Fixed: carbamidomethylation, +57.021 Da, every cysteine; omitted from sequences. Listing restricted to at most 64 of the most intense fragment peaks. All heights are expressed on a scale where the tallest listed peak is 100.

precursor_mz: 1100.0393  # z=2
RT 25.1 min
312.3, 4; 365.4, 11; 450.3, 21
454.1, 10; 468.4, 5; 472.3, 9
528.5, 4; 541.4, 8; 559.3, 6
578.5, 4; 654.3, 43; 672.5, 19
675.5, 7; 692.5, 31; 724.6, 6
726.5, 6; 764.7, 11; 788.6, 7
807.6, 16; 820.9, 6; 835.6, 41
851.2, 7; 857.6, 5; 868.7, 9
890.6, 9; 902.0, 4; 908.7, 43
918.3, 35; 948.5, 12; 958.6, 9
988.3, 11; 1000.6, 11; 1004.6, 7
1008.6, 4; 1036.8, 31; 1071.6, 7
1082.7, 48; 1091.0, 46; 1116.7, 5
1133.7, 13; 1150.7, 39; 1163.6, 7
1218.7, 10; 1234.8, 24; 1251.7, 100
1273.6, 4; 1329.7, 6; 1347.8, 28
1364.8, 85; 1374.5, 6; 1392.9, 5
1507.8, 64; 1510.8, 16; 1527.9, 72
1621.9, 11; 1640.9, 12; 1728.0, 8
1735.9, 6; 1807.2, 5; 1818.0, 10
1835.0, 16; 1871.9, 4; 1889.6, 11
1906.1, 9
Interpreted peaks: 365.4 y3; 578.5 y5; 692.5 y6; 807.6 y7; 908.7 y8; 1036.8 y9; 1150.7 y10; 1251.7 y11; 1364.8 y12; 1527.9 y13; 764.7 y13 2+; 1640.9 y14; 820.9 y14 2+; 1728.0 y15; 988.3 y17 2+; 312.3 b3; 472.3 b4; 559.3 b5; 672.5 b6; 835.6 b7; 948.5 b8; 1163.6 b10; 1392.9 b12; 1507.8 b13; 1621.9 b14; 1735.9 b15; 868.7 b15 2+; 1835.0 b16; 918.3 b16 2+; 1906.1 b17; 675.5 y6-NH3; 890.6 y8-H2O; 1133.7 y10-NH3; 1234.8 y11-NH3; 1347.8 y12-NH3; 1510.8 y13-NH3; 541.4 b5-H2O; 654.3 b6-H2O; 1818.0 b16-NH3; 1091.0 prec-H2O 2+
Top hit: (pyro)-QISCSLYLTNKTDNNVAFK
Est. probability: 99%
Modified residues: cyclisation to pyroglutamate on the N-terminus
Chemical formula: C96H151N25O32S
Calculated monoisotopic mass: 2198.0678 Da
Error: -1.7 ppm
Bond coverage: 16 of 18
Neutral mass: 2198.064 Da
Residues whose order the peaks leave open: Q1-I2, F18-K19

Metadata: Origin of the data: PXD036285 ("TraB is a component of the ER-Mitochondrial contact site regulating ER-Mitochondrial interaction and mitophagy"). The sample under study is from Arabidopsis thaliana. Tandem affinity purification of a tagged ER protein (VAP27-1) from Arabidopsis cell suspension cultures to find interacting proteins, including the mitochondrial TraB family protein. Sample details: material: cell suspension culture; strain: PSB-D. The digestion used trypsin. These spectra were measured on LTQ Orbitrap Velos. Fragment tolerance: 0.5 m/z.